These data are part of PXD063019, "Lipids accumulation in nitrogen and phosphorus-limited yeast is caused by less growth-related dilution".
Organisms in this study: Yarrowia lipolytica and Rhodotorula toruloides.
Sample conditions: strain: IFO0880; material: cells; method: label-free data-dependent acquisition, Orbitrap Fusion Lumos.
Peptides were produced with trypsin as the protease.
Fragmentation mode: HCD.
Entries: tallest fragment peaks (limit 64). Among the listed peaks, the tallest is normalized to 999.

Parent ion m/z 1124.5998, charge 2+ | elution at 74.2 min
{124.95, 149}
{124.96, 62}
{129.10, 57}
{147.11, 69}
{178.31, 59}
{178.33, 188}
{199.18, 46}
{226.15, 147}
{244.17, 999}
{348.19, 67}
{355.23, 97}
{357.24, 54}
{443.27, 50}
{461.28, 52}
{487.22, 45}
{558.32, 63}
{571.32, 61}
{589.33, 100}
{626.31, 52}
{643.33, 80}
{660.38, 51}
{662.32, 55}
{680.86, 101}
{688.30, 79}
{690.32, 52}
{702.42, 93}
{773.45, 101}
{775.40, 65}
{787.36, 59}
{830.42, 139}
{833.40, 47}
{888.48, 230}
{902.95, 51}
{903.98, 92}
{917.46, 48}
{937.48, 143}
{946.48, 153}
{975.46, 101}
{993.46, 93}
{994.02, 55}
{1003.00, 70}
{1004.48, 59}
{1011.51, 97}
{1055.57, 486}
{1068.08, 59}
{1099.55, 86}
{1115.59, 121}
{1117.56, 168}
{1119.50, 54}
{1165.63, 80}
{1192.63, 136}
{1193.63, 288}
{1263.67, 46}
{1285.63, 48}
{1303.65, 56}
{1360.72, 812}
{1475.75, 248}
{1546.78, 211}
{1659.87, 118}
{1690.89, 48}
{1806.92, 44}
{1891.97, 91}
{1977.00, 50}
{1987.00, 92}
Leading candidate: ILQSFLADPAHPESALNSIPK
Certainty: 99%
Modified residues: none
Elemental formula: C102H162N26O31
Calculated mass: 2247.1899 Da
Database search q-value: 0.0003
Neutral mass: 2247.185 Da
What each peak is:
| m/z | ion |
|---|---|
| 147.11 | y1 |
| 244.17 | y2 |
| 357.24 | y3 |
| 558.32 | y5 |
| 1055.57 | y10 |
| 1192.63 | y11 |
| 1263.67 | y12 |
| 1360.72 | y13 |
| 680.86 | y13^2 |
| 1475.75 | y14 |
| 1546.78 | y15 |
| 1659.87 | y16 |
| 1806.92 | y17 |
| 903.98 | y17^2 |
| 1011.51 | y19^2 |
| 355.23 | b3 |
| 589.33 | b5 |
| 702.42 | b6 |
| 773.45 | b7 |
| 888.48 | b8 |
| 1193.63 | b11 |
| 1690.89 | b16 |
| 1891.97 | b18 |
| 946.48 | b18^2 |
| 129.10 | y1-18 |
| 226.15 | y2-18 |
| 1003.00 | y19-17^2 |
| 571.32 | b5-18 |
| 937.48 | b18-18^2 |
| 1987.00 | b19-18 |
| 994.02 | b19-18^2 |
| 199.18 | a2 |
| 1165.63 | a11 |
| 1115.59 | prec-18^2 |
| 348.19 | internal-SFL |